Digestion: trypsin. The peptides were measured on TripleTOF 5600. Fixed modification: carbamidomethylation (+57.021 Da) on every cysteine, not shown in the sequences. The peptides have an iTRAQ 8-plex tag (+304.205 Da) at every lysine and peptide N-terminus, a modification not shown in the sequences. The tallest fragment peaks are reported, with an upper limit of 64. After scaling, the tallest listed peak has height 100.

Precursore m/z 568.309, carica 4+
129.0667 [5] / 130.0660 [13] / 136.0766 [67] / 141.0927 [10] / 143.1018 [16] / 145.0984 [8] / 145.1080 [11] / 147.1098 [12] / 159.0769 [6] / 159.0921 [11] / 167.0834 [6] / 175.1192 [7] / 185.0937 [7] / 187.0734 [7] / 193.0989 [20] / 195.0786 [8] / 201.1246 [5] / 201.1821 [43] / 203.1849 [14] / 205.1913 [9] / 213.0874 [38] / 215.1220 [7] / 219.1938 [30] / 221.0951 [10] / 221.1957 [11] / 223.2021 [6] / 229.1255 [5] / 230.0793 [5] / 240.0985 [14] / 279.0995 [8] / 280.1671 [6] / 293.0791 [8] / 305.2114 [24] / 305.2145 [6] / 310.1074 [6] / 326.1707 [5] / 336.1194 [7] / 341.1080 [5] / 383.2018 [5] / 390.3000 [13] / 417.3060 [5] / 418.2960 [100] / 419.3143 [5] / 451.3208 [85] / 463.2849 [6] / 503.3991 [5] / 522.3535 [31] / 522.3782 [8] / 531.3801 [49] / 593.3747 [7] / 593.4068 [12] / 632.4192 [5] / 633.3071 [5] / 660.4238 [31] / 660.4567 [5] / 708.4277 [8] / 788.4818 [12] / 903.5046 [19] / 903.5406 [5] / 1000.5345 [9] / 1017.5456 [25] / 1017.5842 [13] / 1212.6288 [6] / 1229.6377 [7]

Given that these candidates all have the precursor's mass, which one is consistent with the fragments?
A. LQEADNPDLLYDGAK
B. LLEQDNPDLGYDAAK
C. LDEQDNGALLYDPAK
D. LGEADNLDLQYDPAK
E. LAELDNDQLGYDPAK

Best fit: B
Matches (b and y ions) = 3 for A, 10 for B, 3 for C, 4 for D and 3 for E.

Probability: 99%
Peak labels:
ion	m/z
y1 +K	451.32
y2 +A	522.35
y4 +DA	708.43
b1 +L	418.30
b2 +L	531.38
b3 +E	660.42
b4 +Q	788.48
b5 +D	903.50
b6 +N	1017.55
b8 +PD	1229.64
b6-NH3	1000.53
b8-NH3	1212.63
a1	390.30
a3	632.42
int(PD-CO)	185.09
int(PD)	213.09
int(DN)	230.08
int(YD)	279.10
int(PDL)	326.17
int(GYD)	336.12
imm(Y)	136.08
cleaved tag	305.21